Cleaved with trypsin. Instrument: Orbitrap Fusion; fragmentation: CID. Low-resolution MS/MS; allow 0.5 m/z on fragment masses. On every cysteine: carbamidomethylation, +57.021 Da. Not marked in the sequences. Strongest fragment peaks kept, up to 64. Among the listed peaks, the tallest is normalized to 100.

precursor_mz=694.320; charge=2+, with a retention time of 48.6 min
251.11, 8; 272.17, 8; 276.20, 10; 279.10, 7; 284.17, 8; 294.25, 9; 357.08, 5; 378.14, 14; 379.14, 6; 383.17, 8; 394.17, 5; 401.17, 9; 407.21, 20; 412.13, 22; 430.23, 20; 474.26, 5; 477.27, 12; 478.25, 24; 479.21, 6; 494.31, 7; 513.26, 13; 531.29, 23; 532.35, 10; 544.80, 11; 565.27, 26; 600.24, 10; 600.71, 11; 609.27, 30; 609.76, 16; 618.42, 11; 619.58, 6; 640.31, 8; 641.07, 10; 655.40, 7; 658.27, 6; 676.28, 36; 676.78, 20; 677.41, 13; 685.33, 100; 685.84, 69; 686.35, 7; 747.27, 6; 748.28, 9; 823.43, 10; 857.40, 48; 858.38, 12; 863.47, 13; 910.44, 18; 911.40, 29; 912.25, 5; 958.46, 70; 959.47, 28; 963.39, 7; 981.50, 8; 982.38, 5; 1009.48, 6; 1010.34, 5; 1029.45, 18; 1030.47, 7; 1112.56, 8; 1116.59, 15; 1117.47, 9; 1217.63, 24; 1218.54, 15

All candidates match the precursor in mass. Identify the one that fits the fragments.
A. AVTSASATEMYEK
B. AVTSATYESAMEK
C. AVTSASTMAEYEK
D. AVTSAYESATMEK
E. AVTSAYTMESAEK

Choose B, AVTSATYESAMEK.

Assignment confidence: very strong, 99%
Peak identities: {"b_3": 272.17, "y_2": 276.20, "y_3": 407.21, "b_5": 430.23, "y_4": 478.25, "y_4 iso1": 479.21, "b_6-H2O": 513.26, "b_6": 531.29, "b_6 iso1": 532.35, "y_5": 565.27, "y_11^2": 609.27, "b_7-H2O or y_6-H2O": 676.28, "precursor-H2O^2": 685.33, "b_8": 823.43, "y_7": 857.40, "y_7 iso1": 858.38, "b_9": 910.44, "y_8": 958.46, "y_8 iso1": 959.47, "b_10-H2O": 963.39, "b_10": 981.50, "b_10 iso1": 982.38, "y_9": 1029.45, "y_9 iso1": 1030.47, "b_11": 1112.56, "y_10": 1116.59, "y_10 iso1": 1117.47, "y_11": 1217.63, "y_11 iso1": 1218.54}